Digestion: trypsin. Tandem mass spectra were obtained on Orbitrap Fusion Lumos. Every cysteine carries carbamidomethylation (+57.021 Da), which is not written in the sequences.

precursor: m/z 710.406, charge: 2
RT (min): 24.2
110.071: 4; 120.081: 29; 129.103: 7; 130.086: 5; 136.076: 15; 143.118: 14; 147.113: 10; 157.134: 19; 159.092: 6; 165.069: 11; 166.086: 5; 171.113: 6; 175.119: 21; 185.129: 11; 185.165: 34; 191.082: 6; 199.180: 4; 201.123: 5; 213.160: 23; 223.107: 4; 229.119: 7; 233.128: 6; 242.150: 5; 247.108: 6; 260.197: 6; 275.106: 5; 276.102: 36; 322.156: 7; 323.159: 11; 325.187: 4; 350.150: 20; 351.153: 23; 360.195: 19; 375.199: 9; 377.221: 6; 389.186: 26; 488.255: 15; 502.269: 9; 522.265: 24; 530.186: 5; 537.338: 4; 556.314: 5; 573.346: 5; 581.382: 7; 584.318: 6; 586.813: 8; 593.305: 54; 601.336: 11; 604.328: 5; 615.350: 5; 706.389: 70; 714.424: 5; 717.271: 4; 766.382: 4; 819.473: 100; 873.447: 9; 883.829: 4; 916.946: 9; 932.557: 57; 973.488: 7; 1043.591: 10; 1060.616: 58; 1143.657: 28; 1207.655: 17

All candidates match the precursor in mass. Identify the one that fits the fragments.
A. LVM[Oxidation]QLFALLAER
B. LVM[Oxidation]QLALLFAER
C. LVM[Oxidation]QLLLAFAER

C, sequence LVM[Oxidation]QLLLAFAER.

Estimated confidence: 99%
Fragment matches: 120.081 imm(F); 157.134 internal LA-CO; 175.119 y1+; 185.129 internal LA; 185.165 a2+; 213.160 b2+; 242.150 internal QL; 276.102 internal M[Oxidation]Q; 360.195 b3+; 375.199 y3+; 389.186 internal M[Oxidation]QL; 488.255 b4+; 502.269 internal M[Oxidation]QLL; 522.265 y4+; 537.338 b5-CH4SO+; 573.346 a5+; 584.318 b5-NH3+; 593.305 y5+; 601.336 b5+; 604.328 y10++; 706.389 y6+; 714.424 b6+; 819.473 y7+; 932.557 y8+; 1043.591 y9-NH3+; 1060.616 y9+; 1143.657 y10-CH4SO+; 1207.655 y10+